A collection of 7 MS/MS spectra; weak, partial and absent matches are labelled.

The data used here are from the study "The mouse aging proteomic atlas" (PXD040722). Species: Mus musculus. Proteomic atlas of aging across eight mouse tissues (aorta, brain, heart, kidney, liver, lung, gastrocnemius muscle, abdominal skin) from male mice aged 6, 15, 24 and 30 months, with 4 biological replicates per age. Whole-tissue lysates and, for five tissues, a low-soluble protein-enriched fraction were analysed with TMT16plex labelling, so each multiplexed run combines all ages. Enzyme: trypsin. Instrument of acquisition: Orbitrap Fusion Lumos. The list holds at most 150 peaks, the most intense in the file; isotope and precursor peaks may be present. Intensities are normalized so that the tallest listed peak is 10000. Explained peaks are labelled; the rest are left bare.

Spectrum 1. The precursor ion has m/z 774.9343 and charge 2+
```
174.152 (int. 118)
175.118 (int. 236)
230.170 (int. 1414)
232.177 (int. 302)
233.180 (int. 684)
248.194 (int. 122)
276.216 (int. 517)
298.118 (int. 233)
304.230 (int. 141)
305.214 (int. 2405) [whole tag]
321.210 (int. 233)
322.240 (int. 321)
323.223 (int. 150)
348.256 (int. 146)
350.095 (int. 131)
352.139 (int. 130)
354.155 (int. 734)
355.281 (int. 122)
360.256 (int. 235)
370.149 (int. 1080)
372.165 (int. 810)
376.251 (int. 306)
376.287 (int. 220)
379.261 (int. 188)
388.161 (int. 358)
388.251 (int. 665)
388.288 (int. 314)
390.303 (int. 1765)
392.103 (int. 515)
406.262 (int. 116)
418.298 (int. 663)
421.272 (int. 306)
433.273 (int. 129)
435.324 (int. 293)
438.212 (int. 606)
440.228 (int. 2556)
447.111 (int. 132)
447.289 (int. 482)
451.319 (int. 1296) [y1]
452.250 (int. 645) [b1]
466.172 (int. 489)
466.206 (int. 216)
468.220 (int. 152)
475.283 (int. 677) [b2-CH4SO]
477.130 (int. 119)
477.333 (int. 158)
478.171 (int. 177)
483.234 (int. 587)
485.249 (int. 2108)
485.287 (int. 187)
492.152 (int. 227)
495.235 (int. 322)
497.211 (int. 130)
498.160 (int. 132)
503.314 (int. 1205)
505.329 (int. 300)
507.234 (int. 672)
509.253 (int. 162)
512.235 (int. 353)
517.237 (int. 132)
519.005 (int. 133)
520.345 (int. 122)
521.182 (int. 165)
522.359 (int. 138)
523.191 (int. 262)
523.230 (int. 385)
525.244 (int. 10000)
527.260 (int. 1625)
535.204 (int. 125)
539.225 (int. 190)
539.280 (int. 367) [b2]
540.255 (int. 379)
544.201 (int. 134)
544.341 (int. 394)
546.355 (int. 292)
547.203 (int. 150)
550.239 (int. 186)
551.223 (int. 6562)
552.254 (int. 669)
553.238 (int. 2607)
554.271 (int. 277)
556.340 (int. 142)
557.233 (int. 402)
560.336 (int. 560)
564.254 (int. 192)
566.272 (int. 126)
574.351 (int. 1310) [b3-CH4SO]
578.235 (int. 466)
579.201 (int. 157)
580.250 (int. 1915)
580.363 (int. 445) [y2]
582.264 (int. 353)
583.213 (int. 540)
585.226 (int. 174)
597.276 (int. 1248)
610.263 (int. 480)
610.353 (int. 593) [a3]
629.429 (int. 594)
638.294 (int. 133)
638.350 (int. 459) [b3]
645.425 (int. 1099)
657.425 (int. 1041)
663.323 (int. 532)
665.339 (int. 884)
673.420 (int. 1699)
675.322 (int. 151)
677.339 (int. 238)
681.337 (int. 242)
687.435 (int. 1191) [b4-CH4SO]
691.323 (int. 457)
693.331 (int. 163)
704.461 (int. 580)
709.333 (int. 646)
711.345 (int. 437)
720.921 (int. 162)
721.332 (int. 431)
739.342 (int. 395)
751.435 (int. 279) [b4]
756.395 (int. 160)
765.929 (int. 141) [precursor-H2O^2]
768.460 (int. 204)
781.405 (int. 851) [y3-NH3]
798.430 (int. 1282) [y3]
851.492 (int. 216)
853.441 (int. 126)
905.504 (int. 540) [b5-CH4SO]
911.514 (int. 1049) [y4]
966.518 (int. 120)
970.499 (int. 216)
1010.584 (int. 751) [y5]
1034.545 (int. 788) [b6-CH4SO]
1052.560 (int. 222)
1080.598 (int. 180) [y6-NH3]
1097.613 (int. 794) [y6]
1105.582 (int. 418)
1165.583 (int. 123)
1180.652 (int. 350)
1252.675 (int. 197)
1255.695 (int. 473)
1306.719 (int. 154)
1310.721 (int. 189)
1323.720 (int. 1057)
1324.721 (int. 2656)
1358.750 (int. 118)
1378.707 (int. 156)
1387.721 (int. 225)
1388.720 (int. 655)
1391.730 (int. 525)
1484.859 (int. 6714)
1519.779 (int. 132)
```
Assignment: (tmtpro)-M(ox)SVIW(diox)EK(tmtpro), low, 40%

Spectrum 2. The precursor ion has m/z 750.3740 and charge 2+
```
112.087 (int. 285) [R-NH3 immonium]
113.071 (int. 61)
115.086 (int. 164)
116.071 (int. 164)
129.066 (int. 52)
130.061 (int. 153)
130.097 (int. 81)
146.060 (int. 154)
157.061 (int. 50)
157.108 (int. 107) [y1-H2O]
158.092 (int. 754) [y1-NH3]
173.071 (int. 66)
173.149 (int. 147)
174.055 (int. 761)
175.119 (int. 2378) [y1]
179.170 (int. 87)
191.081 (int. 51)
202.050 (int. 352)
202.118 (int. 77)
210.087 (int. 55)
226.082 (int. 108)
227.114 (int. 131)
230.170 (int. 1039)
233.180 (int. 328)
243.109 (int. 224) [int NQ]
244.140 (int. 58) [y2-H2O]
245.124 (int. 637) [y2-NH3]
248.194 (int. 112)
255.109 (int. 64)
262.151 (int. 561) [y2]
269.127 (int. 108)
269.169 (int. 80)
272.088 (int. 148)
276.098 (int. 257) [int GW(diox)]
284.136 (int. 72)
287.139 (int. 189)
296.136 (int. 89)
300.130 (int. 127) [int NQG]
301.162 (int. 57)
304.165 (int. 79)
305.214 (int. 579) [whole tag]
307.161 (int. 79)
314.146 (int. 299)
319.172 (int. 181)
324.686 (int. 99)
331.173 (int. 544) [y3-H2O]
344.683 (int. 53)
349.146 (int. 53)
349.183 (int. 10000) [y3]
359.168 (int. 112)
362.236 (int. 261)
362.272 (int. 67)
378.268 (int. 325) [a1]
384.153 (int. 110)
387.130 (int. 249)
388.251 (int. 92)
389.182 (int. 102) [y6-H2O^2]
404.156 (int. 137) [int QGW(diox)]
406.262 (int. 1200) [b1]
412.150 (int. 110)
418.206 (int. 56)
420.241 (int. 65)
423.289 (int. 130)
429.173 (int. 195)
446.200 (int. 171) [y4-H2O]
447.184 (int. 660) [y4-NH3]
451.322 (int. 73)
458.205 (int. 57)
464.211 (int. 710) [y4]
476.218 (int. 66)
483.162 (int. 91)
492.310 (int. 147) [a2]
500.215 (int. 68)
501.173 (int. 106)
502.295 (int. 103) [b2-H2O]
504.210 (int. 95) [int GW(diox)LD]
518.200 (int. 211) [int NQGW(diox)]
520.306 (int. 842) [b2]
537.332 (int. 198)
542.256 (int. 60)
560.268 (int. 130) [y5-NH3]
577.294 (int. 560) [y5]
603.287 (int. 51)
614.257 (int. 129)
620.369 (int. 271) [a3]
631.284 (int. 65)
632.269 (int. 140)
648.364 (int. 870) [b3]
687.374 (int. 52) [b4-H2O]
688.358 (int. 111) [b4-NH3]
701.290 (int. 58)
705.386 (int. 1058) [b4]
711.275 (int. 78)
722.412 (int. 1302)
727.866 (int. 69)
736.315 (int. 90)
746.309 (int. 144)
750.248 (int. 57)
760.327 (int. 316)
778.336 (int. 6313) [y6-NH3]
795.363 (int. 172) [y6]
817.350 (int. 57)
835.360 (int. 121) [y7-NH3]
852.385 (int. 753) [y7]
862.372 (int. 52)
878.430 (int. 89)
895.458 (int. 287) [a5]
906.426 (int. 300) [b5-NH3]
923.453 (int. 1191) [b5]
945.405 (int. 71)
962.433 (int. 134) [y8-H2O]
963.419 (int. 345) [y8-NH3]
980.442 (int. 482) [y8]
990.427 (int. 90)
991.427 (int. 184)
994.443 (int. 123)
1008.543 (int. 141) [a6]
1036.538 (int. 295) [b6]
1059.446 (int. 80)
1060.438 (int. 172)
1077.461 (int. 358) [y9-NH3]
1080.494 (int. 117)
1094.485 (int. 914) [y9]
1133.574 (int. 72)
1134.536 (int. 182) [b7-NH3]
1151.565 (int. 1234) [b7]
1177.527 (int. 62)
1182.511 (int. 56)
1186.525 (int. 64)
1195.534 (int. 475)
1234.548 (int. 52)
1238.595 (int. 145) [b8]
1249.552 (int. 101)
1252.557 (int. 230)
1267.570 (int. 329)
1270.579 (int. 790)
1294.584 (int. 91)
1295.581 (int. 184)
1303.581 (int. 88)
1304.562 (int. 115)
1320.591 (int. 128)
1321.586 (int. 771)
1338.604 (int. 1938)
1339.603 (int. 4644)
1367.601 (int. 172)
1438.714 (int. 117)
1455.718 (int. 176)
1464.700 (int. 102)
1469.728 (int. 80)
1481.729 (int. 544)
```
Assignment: (tmtpro)-TNQGW(diox)LDSSR, fairly high, 90%
Calculated mass: 1498.7337 Da | From protein: Fermitin family homolog 2 (Fermt2, Q8CIB5)

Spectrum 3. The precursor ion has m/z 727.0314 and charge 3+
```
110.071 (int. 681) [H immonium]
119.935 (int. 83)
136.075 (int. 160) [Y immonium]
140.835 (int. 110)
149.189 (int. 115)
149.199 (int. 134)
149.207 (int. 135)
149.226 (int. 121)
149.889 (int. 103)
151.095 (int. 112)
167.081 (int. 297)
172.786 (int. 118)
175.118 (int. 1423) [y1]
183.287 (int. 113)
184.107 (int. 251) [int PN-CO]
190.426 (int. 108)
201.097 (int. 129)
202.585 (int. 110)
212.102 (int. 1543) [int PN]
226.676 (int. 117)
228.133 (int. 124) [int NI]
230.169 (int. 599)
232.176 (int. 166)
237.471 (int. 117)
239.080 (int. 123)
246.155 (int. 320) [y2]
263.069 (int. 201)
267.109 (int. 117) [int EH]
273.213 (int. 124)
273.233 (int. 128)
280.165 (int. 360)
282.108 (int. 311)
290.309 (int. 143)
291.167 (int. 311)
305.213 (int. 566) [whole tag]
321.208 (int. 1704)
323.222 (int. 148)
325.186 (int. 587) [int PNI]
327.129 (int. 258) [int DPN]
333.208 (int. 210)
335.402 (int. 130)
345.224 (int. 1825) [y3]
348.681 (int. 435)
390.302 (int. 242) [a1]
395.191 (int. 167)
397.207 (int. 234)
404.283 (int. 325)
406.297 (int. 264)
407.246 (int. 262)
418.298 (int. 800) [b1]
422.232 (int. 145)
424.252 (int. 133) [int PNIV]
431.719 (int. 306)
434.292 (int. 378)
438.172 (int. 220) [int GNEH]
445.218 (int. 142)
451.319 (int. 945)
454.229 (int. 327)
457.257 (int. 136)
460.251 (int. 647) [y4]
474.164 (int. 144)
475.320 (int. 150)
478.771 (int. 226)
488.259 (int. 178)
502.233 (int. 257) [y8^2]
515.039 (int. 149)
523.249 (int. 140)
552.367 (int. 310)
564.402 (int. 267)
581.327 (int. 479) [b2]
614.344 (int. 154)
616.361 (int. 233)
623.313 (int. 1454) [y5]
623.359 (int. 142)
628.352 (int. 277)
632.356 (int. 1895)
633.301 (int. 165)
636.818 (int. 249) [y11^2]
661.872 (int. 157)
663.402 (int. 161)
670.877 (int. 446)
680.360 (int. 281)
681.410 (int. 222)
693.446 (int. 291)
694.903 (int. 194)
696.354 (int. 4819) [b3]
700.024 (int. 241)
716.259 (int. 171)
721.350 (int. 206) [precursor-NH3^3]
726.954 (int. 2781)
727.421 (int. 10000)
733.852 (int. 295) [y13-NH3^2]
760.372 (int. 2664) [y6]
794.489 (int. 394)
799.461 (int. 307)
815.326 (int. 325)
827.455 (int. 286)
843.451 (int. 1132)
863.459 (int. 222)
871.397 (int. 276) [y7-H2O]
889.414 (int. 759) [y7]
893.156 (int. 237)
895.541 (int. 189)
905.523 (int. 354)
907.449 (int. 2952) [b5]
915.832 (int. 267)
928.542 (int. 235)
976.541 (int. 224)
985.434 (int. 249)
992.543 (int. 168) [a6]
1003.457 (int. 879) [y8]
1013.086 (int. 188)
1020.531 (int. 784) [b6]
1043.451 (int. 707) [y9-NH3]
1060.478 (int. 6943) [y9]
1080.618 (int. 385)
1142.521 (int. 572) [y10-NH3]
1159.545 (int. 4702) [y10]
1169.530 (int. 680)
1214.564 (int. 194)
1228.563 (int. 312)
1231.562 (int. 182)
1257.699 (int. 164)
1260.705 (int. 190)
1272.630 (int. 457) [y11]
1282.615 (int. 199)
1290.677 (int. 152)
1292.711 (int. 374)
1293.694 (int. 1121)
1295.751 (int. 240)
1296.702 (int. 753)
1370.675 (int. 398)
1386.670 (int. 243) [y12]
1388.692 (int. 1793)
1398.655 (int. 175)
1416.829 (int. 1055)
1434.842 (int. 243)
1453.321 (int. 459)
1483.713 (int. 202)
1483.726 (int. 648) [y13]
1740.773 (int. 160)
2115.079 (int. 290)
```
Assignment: (tmtpro)-IM(diox)DPNIVGNEHYDVAR, fairly high, 90%
Calculated mass: 2178.0700 Da | From protein: ATP synthase F(1) complex catalytic subunit beta, mitochondrial (Atp5f1b, P56480)

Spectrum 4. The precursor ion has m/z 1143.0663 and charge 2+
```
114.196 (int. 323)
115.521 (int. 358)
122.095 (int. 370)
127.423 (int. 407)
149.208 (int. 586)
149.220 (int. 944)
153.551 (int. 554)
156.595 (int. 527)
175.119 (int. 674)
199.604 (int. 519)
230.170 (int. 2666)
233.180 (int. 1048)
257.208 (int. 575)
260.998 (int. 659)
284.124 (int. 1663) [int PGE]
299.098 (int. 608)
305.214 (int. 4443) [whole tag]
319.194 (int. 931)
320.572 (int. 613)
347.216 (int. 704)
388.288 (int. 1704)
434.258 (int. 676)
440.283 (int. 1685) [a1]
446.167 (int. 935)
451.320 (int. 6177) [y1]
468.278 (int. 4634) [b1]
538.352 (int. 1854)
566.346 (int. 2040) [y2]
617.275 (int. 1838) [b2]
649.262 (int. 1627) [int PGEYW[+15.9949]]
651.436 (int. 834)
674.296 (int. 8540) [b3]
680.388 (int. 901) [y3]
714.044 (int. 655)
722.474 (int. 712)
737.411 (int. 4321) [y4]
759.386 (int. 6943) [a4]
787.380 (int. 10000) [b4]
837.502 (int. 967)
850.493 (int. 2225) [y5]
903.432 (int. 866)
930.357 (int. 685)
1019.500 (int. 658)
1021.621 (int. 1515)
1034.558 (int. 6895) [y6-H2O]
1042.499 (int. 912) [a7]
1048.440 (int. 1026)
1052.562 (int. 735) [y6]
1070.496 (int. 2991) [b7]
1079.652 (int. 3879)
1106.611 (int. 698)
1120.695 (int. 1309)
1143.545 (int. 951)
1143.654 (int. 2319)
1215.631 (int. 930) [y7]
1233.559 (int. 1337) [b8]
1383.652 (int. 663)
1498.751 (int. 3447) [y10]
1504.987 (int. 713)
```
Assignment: [+304.2071]-YC[+45.9877]GLPGEYW[+15.9949]LGNDK[+304.2071], low, 40%

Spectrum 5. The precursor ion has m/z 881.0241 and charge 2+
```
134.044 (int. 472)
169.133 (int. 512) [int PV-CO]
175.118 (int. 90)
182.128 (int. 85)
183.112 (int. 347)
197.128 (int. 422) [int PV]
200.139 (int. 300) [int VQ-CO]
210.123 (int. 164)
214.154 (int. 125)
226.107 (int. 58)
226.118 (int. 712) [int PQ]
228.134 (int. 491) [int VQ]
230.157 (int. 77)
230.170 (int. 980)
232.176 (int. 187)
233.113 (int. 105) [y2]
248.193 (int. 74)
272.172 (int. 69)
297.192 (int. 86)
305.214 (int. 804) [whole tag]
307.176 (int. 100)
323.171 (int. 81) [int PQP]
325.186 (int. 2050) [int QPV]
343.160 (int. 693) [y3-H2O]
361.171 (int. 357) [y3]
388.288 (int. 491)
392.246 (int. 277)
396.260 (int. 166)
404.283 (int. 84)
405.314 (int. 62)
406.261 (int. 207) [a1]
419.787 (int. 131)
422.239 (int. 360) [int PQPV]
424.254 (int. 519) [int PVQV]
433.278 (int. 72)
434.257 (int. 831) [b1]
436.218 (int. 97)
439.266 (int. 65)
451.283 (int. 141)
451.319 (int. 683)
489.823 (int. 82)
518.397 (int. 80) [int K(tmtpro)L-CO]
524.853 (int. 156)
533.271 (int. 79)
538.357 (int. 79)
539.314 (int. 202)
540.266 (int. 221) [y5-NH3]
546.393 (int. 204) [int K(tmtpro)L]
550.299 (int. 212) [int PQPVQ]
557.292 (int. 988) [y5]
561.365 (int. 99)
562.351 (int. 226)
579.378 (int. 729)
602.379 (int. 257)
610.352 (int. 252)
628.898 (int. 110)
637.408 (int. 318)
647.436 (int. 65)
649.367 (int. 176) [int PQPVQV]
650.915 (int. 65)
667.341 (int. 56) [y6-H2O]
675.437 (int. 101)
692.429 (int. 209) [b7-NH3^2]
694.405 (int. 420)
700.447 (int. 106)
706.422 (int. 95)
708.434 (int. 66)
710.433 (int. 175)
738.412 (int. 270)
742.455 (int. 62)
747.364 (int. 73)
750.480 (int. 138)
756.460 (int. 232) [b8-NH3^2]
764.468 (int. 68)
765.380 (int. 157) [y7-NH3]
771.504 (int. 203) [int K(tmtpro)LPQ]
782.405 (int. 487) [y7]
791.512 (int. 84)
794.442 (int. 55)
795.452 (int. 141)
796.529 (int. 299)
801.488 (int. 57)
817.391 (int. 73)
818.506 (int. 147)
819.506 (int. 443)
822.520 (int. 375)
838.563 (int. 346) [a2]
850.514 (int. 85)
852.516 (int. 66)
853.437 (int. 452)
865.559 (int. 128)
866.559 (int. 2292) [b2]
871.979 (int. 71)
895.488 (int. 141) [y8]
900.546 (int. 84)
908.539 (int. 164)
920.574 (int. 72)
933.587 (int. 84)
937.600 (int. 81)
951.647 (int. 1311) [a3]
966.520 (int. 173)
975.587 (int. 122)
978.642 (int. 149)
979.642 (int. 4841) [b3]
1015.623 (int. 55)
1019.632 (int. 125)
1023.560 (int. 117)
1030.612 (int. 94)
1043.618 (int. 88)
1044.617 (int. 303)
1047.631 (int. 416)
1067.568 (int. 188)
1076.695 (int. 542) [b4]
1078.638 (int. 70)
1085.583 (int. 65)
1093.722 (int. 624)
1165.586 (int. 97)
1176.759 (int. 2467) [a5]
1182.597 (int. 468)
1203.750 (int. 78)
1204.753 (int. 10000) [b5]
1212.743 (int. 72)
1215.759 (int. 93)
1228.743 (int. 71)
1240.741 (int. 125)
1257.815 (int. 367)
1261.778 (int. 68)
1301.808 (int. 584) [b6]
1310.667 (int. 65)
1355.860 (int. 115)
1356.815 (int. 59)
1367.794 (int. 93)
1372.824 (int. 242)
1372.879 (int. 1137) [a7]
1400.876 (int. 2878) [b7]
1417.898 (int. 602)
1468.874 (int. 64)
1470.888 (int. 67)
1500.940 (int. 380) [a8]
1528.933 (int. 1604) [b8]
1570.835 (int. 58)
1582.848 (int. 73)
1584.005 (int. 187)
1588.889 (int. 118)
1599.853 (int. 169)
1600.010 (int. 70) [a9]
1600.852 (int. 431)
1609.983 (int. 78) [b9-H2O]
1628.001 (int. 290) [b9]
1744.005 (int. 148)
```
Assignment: (tmtpro)-EK(tmtpro)LPQPVQVD, high, 99%
Calculated mass: 1760.0329 Da | From protein: Integrin beta-1 (Itgb1, P09055)

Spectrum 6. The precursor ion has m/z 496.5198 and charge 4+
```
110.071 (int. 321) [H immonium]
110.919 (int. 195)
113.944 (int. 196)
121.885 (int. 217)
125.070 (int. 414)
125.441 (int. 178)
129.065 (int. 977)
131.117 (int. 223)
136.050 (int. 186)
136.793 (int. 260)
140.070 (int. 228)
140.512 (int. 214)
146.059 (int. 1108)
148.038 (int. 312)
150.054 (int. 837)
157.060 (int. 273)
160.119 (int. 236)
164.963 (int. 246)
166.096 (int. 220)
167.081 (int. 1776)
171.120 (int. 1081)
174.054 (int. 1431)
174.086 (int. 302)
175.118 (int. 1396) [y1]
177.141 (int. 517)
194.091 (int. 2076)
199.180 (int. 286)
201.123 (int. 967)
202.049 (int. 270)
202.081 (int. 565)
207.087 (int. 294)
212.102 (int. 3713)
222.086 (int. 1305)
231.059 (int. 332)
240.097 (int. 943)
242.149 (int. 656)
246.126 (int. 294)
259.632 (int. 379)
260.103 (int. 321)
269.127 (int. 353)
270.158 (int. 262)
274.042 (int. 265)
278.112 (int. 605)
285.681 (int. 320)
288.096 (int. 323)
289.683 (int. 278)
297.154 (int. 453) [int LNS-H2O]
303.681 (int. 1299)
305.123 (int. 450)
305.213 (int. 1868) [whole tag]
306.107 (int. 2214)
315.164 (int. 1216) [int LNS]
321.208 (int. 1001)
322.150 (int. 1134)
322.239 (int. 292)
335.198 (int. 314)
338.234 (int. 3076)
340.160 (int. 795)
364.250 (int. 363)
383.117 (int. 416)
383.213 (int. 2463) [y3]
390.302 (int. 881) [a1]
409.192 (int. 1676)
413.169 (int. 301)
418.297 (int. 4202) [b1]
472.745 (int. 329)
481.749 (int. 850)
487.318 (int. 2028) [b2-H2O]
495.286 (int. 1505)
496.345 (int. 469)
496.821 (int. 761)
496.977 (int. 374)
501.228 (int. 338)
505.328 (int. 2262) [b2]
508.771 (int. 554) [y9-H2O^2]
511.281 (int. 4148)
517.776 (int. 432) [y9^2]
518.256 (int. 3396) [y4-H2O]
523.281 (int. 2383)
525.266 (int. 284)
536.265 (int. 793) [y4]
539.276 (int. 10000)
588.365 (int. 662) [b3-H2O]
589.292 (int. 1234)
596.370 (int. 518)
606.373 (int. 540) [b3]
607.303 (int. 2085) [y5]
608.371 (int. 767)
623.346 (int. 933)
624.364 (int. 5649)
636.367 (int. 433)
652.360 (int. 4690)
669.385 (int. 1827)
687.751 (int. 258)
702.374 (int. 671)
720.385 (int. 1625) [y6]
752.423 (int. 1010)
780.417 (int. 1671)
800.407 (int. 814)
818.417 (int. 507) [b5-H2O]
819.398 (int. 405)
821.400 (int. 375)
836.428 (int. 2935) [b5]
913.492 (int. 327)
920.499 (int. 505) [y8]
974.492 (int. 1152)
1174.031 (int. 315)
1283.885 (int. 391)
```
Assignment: (tmtpro)-LSTDDLNSLIAH(ox)AHR, medium, 75%

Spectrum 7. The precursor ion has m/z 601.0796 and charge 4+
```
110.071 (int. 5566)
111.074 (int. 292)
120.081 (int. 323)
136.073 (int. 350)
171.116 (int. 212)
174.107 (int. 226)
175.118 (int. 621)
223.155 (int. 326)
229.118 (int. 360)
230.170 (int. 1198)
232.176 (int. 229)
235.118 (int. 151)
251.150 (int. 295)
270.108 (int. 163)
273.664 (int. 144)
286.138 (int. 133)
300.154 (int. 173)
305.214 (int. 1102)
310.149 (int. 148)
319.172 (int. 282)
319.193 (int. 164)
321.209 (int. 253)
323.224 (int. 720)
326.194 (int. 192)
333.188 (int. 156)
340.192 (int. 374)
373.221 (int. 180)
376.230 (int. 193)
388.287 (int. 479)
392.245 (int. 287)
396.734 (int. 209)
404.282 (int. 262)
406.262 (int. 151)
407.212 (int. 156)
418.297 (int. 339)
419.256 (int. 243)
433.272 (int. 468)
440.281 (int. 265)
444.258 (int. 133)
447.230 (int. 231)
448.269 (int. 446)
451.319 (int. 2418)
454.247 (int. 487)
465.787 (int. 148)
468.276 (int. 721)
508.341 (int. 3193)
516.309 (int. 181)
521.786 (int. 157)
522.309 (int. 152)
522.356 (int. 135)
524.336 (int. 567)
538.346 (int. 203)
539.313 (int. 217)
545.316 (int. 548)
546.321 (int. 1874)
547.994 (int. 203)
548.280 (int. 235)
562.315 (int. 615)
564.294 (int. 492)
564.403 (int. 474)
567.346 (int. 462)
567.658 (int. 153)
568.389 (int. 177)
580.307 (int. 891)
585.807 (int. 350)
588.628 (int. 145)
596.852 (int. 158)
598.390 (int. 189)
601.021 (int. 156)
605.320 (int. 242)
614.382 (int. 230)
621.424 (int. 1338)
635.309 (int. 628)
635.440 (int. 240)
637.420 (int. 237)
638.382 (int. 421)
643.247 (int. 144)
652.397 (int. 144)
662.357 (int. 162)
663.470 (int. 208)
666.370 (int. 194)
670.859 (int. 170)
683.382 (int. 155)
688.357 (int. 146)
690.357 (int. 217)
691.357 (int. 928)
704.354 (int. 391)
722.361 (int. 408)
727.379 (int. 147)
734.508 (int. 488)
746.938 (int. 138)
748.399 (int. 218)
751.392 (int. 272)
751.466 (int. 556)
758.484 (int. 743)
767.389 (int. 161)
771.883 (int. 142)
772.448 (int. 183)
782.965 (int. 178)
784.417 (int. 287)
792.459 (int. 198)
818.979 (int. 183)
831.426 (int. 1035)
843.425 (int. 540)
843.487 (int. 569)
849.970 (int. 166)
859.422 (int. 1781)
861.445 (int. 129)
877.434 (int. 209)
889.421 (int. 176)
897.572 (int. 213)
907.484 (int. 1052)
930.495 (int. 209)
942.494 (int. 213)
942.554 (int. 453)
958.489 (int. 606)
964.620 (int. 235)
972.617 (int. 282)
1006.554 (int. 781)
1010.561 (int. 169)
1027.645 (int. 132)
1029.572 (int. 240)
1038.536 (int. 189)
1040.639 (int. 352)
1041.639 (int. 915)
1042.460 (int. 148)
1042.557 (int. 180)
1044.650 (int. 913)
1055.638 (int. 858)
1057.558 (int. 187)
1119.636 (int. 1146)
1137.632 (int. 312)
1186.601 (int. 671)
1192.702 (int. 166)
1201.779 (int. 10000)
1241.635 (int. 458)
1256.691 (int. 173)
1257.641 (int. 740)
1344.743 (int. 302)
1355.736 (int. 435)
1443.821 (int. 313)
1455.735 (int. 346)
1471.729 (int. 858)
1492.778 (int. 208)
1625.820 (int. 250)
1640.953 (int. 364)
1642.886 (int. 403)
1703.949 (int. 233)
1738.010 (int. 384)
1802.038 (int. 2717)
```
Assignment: no confident match